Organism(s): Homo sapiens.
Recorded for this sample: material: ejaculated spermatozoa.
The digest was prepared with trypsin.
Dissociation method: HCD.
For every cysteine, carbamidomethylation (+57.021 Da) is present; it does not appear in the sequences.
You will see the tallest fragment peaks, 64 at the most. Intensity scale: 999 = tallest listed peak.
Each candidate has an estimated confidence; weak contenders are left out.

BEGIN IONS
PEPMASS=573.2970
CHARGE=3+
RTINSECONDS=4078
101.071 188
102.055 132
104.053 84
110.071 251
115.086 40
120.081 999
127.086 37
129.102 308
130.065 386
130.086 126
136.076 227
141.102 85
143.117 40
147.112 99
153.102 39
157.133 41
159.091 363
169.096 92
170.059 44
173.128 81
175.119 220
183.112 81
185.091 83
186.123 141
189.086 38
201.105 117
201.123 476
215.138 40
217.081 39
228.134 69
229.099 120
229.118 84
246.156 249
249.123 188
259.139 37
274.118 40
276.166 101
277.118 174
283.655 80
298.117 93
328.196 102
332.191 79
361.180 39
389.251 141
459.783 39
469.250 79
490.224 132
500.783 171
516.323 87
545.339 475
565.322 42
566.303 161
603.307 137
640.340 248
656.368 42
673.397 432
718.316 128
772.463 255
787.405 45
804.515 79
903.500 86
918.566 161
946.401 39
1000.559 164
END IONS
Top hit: FEWSPAPMVQGVITR (confident, 99%)
Mods: none
Elemental formula: C79H120N20O21S
Monoisotopic mass: 1716.8658 Da
Error: +2.0 ppm
Bonds covered: 9 of 14
Taxon: Homo sapiens
Fragment matches:
mz,ion
101.071,Imm-Q
102.055,Imm-E
104.053,Imm-M
120.081,Imm-F
141.102,PA-CO internal
159.091,Imm-W
169.096,PA internal
175.119,y1
185.091,SP internal
186.123,y3-H2O 2+
201.105,PM-CO internal
215.138,IT internal
228.134,VQ internal
229.099,PM internal
249.123,a2
259.139,y2-NH3
274.118,WS internal
276.166,y2
277.118,b2
328.196,y6-H2O 2+
389.251,y3
500.783,y9 2+
545.339,y5
656.368,y6-NH3
673.397,y6
718.316,b6
772.463,y7
903.500,y8
946.401,b8
1000.559,y9